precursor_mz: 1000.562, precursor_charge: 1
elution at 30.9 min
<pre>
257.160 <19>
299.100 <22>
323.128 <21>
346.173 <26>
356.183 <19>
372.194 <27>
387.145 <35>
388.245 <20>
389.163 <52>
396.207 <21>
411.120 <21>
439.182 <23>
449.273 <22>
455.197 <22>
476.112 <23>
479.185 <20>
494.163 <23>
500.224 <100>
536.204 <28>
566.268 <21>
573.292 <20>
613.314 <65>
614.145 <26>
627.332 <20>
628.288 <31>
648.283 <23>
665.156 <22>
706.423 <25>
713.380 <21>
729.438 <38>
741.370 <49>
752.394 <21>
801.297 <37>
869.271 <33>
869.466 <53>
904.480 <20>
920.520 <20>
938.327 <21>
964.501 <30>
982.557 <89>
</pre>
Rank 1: EAADIIQKL
Certainty: 0.60
Close rivals: MRPDLKGAL - 0.15; DPMRLQKI - 0.10; NKEQIQKI - 0.10
Neutral mass: 999.555 Da
Annotation, taking the likeliest candidate: 388.245 y(3), 729.438 y(6), 387.145 b(4), 500.224 b(5), 613.314 b(6), 741.370 b(7), 869.466 b(8), 713.380 a(7), 982.557 p-H2O

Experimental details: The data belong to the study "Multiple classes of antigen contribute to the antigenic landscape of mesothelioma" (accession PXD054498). The origin of the sample is Homo sapiens. Recorded for this sample: material: pleural effusion cells; clinical group: epithelioid malignant pleural mesothelioma; extract: HLA class I peptides (W6/32 immunoprecipitation). The peptides were analyzed without enzymatic digestion. These spectra were measured on Bruker Daltonics timsTOF series.